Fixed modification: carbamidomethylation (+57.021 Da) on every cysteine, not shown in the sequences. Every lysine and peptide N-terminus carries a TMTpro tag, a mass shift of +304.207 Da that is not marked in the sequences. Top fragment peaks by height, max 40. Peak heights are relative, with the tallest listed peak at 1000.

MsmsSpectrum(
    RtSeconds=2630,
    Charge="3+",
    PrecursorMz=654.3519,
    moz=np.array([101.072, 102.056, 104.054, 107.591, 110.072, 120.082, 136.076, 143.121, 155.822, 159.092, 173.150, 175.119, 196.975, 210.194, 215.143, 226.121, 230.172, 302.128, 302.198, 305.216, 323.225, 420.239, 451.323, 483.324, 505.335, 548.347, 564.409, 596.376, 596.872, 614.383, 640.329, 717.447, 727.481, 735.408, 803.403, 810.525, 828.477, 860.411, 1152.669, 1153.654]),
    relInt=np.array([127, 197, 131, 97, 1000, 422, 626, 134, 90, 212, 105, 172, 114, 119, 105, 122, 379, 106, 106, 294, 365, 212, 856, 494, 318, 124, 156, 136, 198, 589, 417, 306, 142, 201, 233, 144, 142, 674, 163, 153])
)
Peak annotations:
mz,ion
451.323,y1
860.411,b5
136.076,Imm-Y
614.383,y2
640.329,b3
305.216,cleaved tag
803.403,b4
420.239,b1
727.481,y3
596.376,y2-18
Ranking:
1. DYGYGITCIYK (prob. 99%)
Modified residues: only the fixed ones
Precursor mass error: +3.9 ppm
Explained intensity: 39%
Bonds covered: 7 of 10
Protein's organism: Mus musculus
Precursor neutral mass: 1960.034 Da

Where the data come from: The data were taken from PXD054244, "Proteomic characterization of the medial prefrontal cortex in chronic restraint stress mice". Species sampled: Mus musculus. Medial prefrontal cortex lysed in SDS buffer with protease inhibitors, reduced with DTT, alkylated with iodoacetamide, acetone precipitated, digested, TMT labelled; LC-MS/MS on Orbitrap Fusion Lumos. Sample details: material: medial prefrontal cortex. The digestion used trypsin. Acquired on Orbitrap Fusion Lumos.